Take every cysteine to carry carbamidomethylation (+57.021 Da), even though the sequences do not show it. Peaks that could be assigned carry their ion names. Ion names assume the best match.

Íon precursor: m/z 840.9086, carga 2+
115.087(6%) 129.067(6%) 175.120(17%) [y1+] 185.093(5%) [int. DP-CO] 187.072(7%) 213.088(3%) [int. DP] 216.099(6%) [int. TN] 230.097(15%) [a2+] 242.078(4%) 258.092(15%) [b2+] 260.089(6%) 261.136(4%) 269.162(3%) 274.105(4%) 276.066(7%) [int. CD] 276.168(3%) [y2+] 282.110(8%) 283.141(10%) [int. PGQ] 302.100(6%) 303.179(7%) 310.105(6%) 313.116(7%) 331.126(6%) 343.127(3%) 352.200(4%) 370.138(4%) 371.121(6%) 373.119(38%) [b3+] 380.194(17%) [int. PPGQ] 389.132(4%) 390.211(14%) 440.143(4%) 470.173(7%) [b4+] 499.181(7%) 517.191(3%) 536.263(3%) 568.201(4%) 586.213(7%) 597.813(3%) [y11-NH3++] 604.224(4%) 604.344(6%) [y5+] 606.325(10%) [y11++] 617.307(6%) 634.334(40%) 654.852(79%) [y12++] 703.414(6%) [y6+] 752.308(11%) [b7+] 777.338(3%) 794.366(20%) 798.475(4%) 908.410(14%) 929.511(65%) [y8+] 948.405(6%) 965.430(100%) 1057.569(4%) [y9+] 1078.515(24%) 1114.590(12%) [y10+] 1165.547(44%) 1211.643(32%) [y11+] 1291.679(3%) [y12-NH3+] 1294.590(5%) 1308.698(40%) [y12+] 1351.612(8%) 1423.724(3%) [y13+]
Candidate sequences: {"PCDPPGQPEVTNITR": "98%"}
PTMs: only the fixed ones
Calculated mass: 1679.7937 Da
Bonds covered: 10 of 14
Protein match: Titin (TTN, Q8WZ42)
Neutral mass: 1679.803 Da

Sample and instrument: The sample was obtained from Homo sapiens. Sample conditions: clinical group: histologically normal; time: adult; material: heart; extract: basic reversed-phase peptide fractionation; method: basic reversed-phase fractionation, LTQ Orbitrap Velos; fraction: 26. Fragmentation mode: HCD.